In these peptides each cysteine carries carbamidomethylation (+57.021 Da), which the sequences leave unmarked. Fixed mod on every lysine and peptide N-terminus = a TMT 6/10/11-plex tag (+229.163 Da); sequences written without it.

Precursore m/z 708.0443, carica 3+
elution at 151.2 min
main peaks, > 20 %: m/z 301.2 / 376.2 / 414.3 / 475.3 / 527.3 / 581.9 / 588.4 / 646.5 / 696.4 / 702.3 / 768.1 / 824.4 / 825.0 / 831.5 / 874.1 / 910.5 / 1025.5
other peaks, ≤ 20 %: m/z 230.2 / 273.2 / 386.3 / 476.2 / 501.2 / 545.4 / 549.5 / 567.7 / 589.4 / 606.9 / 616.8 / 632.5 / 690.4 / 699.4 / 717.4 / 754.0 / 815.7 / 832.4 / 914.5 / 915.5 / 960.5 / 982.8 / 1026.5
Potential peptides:
1. LQYFEDHENEIVK [confident]
PTMs: only the fixed ones
Formula: C91[13C]8H150N20[15N]2O29
Calculated mass: 2121.1148 Da
Precursor mass error: -1.8 ppm
Bonds covered: 8 of 12
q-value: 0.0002
Order taken from the database: L1-E5
Identified fragments: 376.2 y1 | 475.3 y2 | 476.2 y2 isotope | 549.5 y7++ | 581.9 b7++ | 588.4 y3 | 589.4 y3 isotope | 606.9 y8++ | 646.5 b8++ | 699.4 y4-H2O | 702.3 parent-H2O+++ | 717.4 y4 | 768.1 b10++ | 824.4 b11++ | 831.5 y5 | 832.4 y5 isotope | 874.1 b12++ | 910.5 b5 | 960.5 y6 | 1025.5 b6 | 1026.5 b6 isotope

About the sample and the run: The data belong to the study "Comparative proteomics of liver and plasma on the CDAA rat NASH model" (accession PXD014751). The biological material was derived from Rattus norvegicus. Sample details: strain: Han Wistar (RjHan:WI); time: 12 weeks on diet; diet: CDAA and CSAA animals mixed in one TMT plex. Proteolysis: trypsin. How were the spectra acquired? On Orbitrap Fusion Lumos, using CID. Fragment masses are of low resolution, good to about 0.5 m/z.